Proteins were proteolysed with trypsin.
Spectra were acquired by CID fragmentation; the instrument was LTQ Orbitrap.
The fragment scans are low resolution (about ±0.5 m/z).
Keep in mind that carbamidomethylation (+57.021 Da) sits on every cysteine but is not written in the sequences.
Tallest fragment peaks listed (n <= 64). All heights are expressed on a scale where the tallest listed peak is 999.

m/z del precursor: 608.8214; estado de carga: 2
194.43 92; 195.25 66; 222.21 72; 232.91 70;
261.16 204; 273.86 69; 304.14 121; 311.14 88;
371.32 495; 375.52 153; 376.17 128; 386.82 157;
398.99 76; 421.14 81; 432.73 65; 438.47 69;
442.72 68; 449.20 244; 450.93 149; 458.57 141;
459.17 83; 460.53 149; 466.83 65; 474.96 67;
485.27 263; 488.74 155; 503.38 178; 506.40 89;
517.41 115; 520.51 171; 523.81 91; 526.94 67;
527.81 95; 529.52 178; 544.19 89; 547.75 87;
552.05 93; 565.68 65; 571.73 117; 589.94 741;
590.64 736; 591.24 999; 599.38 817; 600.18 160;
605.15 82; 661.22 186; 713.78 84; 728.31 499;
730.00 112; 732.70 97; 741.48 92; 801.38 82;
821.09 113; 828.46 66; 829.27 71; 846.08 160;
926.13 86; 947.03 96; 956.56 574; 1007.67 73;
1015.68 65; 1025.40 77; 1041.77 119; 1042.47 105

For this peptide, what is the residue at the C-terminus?
The residue is arginine (R).

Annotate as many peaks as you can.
{"371.32": "y3", "485.27": "y4", "599.38": "y5", "728.31": "y6", "956.56": "y8", "261.16": "b2", "376.17": "b3", "1042.47": "b9", "828.46": "b7-H2O", "829.27": "b7-NH3", "1025.40": "b9-NH3"}

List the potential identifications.
* LFDLENNPVR [0.99]